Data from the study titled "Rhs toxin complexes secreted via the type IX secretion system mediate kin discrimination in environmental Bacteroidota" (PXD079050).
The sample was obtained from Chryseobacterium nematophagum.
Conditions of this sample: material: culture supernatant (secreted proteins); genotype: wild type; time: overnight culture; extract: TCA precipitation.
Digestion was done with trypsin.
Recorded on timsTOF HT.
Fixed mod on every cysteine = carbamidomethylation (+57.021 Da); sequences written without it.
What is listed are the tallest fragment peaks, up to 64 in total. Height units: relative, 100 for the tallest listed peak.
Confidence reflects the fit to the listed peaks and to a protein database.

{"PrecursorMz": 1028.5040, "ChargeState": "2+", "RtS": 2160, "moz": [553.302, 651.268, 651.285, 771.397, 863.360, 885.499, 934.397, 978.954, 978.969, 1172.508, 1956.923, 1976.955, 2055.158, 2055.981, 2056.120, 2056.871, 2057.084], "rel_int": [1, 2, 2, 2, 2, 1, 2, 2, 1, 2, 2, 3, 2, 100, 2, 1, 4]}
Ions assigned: y7+ at 863.360, y8+ at 934.397, y10+ at 1172.508, y18+ at 1956.923, y18++ at 978.954, b6+ at 553.302, b8+ at 771.397, p+ at 2055.981
Peptide: VPLAGN[Deamidated]AFITHAPDNCTEK
Confidence in the match: 85%
Mods: deamidation on N6 | Mass error: +9.9 ppm | Intensity explained: 86% | Cleavages seen: 6 of 18 | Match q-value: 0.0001 | From protein: DUF3472 domain-containing protein (D1632_14290, A0A3M7LB49) | Protein's organism: Chryseobacterium nematophagum | Stretches of unproven order: P2-N6, A7-F8, T10-H11, P13-K19